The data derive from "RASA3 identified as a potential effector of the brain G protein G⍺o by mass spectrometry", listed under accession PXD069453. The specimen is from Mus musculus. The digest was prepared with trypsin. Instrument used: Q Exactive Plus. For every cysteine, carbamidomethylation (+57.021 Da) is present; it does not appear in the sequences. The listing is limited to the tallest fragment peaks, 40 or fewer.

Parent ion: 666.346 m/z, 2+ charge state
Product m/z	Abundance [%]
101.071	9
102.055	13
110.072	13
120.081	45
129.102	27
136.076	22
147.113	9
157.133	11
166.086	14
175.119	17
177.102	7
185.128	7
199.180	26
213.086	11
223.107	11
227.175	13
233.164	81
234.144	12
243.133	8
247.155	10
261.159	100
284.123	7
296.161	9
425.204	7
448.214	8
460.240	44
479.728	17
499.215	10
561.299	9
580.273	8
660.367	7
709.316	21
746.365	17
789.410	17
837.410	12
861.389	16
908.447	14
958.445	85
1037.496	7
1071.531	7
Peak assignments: imm(Q) at 101.071, imm(E) at 102.055, imm(F) at 120.081, y1-H2O at 129.102, y1 at 147.113, int LI-CO at 199.180, int PN(+0.98) at 213.086, int LI at 227.175, a2 at 233.164, y2 at 234.144, b2 at 261.159, int PN(+0.98)A at 284.123, y4 at 460.240, y9^2+ at 479.728, int PN(+0.98)ASQ at 499.215, y7 at 746.365, y8 at 861.389, y9 at 958.445, y10 at 1071.531
Peptide matches:
1. FLIPN(+0.98)ASQPESK	very high, 98%
PTMs: deamidation on N5
Elemental formula: C60H94N14O20
Monoisotopic mass: 1330.6769 Da
Share of listed intensity explained: 70%
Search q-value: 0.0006
Species: Mus musculus